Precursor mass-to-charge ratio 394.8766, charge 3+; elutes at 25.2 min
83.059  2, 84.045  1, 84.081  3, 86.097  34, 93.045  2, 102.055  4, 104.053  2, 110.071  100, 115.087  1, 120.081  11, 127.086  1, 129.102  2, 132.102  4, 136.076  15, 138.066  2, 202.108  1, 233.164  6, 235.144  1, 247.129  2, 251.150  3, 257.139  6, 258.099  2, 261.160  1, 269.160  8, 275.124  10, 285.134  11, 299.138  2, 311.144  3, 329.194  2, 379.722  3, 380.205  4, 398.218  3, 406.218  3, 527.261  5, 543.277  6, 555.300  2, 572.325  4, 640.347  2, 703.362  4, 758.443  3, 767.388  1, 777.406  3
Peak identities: 84.045 [immonium E-H2O], 86.097 [immonium L/I], 102.055 [immonium E], 110.071 [immonium H], 120.081 [immonium F], 132.102 [y1], 233.164 [int. FI-CO], 247.129 [int. HH-CO], 251.150 [y2-H2O], 257.139 [a2], 261.160 [int. FI], 269.160 [y2], 275.124 [int. HH], 285.134 [b2], 380.205 [b3-H2O], 398.218 [b3], 406.218 [y3], 527.261 [b4], 543.277 [y4], 640.347 [b5], 767.388 [y6-H2O], 777.406 [b6]
Best hit: HFIEIHHHL, probability 99%
Modified residues: none; Formula: C56H79N17O12; Calculated mass: 1181.6094 Da; Share of listed intensity explained: 80%; Cleavages seen: 7 of 8; Protein match: Serine/threonine/tyrosine-interacting-like protein 1 (STYXL1, Q9Y6J8); Location: 230-238; Taxon: Homo sapiens; Residues the ladder does not order: H1-F2

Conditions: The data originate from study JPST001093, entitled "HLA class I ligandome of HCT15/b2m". Material from Homo sapiens was analysed. HLA class I complexes immunoprecipitated from cells with W6/32 antibody; bound peptides eluted and analysed by LC-MS/MS on a Q Exactive. Note that the peptides were measured with no protease digestion. Data acquired on Q Exactive.